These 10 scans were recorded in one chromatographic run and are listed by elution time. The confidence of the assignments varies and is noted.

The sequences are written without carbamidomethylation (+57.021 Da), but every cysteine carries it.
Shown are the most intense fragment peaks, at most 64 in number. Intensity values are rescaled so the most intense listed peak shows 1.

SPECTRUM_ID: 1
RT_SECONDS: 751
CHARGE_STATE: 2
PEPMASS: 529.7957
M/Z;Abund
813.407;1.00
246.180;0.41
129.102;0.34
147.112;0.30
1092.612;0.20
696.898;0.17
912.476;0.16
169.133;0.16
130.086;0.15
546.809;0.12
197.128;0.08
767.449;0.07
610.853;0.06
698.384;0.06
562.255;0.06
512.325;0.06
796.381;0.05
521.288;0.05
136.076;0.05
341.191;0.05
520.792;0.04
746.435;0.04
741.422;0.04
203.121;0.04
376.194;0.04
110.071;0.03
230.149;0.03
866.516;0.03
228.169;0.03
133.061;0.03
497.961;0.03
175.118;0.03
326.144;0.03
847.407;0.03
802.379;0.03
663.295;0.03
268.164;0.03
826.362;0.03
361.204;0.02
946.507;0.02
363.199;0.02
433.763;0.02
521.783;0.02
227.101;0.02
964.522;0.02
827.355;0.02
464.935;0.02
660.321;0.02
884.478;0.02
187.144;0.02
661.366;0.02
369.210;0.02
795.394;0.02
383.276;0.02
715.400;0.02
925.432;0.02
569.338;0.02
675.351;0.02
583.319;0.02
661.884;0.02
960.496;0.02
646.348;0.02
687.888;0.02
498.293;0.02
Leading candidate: RLLEGEDVK
Estimated confidence: very high
Modified residues: none; Matched intensity: 56%
Annotation: y1-H2O 129.10; y1-NH3 130.09; y1 147.11; y2-H2O 228.17; y2 246.18; y3 361.20; b3 383.28; precursor-H2O++ 520.79; b5 569.34; b6 698.38; b7-H2O 795.39; b7-NH3 796.38; b7 813.41; a8 884.48; b8 912.48

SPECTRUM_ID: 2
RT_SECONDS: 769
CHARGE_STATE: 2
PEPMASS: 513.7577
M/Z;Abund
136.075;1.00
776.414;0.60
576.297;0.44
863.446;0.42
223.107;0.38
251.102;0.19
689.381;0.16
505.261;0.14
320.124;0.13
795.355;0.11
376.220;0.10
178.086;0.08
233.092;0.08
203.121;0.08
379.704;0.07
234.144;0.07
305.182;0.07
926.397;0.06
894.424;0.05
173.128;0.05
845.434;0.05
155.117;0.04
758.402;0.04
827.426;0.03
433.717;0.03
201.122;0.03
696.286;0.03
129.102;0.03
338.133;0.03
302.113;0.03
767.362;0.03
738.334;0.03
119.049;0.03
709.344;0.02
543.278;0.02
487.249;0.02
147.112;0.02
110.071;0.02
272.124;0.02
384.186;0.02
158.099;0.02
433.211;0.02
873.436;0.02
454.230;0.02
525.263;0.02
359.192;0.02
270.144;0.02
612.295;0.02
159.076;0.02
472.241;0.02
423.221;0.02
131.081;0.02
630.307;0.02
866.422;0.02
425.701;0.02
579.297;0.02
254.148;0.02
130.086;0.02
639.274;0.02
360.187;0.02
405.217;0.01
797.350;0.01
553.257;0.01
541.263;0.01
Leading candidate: YSSLAEAASK
Estimated confidence: very high
Modified residues: none; Matched intensity: 81%
Annotation: y1-H2O 129.10; y1-NH3 130.09; int(AS-CO) 131.08; immonium Y 136.08; y1 147.11; int(AS) 159.08; int(SL-CO) 173.13; int(SL) 201.12; a2 223.11; b2-H2O 233.09; y2 234.14; b2 251.10; int(AEA) 272.12; y3 305.18; b3-H2O 320.12; b3 338.13; y4-NH3 359.19; y4 376.22; y8-H2O++ 379.70; y9-H2O++ 423.22; b4-H2O 433.21; y5-H2O 487.25; y5 505.26; y6 576.30; y7 689.38; y8-H2O 758.40; y8 776.41; y9-H2O 845.43; y9 863.45

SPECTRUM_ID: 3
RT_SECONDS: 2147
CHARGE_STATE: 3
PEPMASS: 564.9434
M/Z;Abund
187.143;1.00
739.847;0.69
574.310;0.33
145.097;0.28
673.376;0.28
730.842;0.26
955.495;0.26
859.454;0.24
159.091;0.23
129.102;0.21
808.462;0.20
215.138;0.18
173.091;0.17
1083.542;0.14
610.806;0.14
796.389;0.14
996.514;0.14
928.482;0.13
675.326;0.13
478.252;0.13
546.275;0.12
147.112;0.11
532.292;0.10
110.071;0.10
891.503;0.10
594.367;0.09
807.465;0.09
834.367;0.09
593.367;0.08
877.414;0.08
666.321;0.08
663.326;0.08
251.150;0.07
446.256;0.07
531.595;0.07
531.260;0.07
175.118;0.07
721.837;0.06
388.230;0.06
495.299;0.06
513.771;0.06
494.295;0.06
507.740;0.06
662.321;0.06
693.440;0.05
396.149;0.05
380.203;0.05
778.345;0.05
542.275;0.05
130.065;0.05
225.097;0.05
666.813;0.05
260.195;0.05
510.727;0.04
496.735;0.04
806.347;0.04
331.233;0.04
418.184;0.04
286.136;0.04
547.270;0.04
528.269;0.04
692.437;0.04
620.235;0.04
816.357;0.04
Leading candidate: TLEEHSHWVWNVR
Estimated confidence: very high
Modified residues: none; Matched intensity: 59%
Annotation: immonium H 110.07; immonium W 159.09; y1 175.12; a2 187.14; b2 215.14; int(HS) 225.10; y3 388.23; int(EEH) 396.15; b8++ 510.73; y12+++ 531.26; y12+++ M+1 531.60; y8++ 542.28; y4 574.31; y9++ 610.81; y10-H2O++ 666.32; y10-NH3++ 666.81; y5 673.38; y10++ 675.33; y11-H2O++ 730.84; y11++ 739.85; y12++ 796.39; b7-H2O 816.36; b7 834.37; y6 859.45; y7 996.51; y8 1083.54

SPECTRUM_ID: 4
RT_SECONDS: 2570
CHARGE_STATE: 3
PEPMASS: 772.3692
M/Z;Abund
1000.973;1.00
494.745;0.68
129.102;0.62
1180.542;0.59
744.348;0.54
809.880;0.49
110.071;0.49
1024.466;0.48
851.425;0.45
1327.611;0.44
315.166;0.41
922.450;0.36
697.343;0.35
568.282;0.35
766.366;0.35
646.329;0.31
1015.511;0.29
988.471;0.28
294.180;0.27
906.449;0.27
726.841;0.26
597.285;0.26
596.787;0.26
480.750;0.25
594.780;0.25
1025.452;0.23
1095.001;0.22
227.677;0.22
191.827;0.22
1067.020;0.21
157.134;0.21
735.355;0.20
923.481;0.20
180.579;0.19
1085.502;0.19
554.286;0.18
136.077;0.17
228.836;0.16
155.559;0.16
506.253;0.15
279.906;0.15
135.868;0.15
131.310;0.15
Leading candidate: KGEPGVEPGHFGVCVDSLTSDK
Estimated confidence: high
Modified residues: only the fixed ones; Matched intensity: 59%
Annotation: immonium H 110.07; y1-H2O 129.10; b3 315.17; b10++ 494.75; b11++ 568.28; b12++ 596.79; b12++ M+1 597.29; b13++ 646.33; b7 697.34; precursor-H2O+++ 766.37; y15++ 809.88; b9 851.43; b10 988.47; y19++ 1000.97; y9 1024.47; y21-NH3++ 1085.50; y11 1180.54; y12 1327.61

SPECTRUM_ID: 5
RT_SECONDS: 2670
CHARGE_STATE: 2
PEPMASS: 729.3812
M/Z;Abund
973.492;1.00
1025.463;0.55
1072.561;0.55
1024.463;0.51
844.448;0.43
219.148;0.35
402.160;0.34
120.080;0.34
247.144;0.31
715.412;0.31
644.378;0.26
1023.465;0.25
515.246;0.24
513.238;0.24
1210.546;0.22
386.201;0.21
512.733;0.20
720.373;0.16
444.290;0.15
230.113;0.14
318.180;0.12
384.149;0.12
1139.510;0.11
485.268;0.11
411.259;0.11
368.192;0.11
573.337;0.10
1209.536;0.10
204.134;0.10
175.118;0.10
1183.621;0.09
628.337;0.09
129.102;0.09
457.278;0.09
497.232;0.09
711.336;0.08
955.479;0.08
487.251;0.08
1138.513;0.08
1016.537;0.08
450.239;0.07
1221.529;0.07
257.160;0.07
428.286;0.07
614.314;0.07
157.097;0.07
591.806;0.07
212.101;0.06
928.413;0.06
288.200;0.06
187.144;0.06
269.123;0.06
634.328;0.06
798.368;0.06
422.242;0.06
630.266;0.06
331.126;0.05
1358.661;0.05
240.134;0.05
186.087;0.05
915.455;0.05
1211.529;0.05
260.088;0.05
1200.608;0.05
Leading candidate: VGTQVEEAAEGVLR
Estimated confidence: very high
Modified residues: none; Matched intensity: 43%
Annotation: a2 129.10; b2 157.10; y1 175.12; int(TQ-H2O) 212.10; int(TQ) 230.11; b3-H2O 240.13; y2 288.20; b4-H2O 368.19; b4 386.20; y4 444.29; a5 457.28; b5 485.27; y9++ 487.25; y5 573.34; y11-H2O++ 591.81; b6 614.31; y6 644.38; y7 715.41; precursor-H2O++ 720.37; y8 844.45; y9-H2O 955.48; y9 973.49; y10 1072.56; y11 1200.61

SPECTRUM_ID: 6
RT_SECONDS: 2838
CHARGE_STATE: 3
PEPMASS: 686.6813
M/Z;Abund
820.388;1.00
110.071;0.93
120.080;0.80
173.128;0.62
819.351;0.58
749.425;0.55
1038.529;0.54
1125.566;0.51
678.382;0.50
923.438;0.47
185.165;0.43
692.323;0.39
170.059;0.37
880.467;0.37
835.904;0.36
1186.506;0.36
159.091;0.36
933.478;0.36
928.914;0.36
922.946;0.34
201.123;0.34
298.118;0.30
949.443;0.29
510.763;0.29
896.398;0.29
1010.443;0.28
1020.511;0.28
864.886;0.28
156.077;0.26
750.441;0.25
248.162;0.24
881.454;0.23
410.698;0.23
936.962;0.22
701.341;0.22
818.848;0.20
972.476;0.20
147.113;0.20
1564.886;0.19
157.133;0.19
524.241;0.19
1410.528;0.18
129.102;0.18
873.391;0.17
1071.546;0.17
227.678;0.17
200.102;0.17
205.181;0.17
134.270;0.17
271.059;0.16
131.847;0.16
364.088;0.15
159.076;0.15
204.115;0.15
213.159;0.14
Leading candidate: LPHSGEAQLSGTMAMTVVTK
Estimated confidence: high
Modified residues: none; Matched intensity: 37%
Annotation: immonium H 110.07; y1-H2O 129.10; y1 147.11; y2 248.16; b8++ 410.70; b10++ 510.76; y6 678.38; b7 692.32; y7 749.43; b8 820.39; y8 880.47; b9 933.48; b10 1020.51; y10 1038.53; y11 1125.57

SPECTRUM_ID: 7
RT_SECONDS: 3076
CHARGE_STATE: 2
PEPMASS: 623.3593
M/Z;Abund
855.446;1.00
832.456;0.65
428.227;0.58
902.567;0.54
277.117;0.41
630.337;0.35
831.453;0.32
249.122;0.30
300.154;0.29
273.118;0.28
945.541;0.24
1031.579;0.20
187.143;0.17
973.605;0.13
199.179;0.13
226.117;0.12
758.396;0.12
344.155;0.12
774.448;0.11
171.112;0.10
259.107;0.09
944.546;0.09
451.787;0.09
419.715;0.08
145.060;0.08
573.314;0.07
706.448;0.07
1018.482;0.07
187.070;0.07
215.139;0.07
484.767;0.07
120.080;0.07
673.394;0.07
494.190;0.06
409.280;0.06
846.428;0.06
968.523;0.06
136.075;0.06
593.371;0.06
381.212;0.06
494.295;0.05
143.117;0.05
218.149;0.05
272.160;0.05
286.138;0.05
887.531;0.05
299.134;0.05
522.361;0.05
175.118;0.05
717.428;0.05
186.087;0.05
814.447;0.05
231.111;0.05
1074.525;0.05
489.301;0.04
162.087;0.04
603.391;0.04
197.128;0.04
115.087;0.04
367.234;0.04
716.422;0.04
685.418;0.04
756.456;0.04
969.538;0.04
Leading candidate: TLGSLTGSQLLR
Estimated confidence: high
Modified residues: none; Matched intensity: 14%
Annotation: y1 175.12; a2 187.14; b2-H2O 197.13; b2 215.14; b3 272.16; b6 573.31; b7 630.34; y6 673.39; y7 774.45; y8 887.53; y10 1031.58

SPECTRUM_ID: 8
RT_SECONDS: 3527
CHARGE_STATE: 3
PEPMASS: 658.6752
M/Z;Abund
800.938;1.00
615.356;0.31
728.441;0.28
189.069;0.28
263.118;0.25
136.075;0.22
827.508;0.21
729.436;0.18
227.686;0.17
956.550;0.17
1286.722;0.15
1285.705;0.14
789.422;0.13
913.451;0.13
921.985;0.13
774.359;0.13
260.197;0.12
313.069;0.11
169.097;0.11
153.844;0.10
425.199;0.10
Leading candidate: MGGQPAFTDLEVITNRPK
Estimated confidence: high
Modified residues: none; Matched intensity: 59%
Annotation: int(PA) 169.10; b2 189.07; y5 615.36; y6 728.44; y14++ 800.94; y7 827.51; y17++ 921.99; y8 956.55; y11 1285.71

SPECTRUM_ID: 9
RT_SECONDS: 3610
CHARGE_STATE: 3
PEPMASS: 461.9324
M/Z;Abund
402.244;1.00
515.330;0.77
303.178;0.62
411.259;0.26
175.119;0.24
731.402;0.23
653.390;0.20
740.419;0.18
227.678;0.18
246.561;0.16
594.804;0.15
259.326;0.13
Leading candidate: LPTVLESELVQR
Estimated confidence: very high
Modified residues: none; Matched intensity: 85%
Annotation: y1 175.12; y2 303.18; y3 402.24; b4 411.26; y4 515.33; b6 653.39; y6 731.40; b7 740.42

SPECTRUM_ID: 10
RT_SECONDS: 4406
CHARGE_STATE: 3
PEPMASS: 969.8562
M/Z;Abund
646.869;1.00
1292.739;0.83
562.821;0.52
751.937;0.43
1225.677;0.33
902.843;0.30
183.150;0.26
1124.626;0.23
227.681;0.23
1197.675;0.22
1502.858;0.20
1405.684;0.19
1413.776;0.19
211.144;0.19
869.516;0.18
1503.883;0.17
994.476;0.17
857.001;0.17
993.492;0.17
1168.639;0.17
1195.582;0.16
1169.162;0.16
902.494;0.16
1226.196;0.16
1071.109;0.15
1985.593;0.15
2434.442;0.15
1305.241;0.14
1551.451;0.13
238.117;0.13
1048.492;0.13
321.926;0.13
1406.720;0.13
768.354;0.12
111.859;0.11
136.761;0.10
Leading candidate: DSPSAGGPVGQLEPIPIPAPASPGTRPTLK
Estimated confidence: low
Annotation: int(PI-CO) 183.15; int(PI) 211.14; y11++ 562.82; y13++ 646.87; y15++ 751.94; b9 768.35; y17++ 857.00; y8 869.52; y28+++ 902.49; b12-H2O 1048.49; y11 1124.63; b13 1195.58; y25++ 1225.68; y13 1292.74; b15 1405.68; y15 1502.86

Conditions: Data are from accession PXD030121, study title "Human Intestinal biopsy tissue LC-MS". Sample species: Homo sapiens. Recorded for this sample: material: colon biopsy tissue; clinical group: severe ulcerative colitis; treatment: none (no infliximab history). enzyme=trypsin. Mass spectrometer: Orbitrap Exploris 480. Fragmentation method: HCD.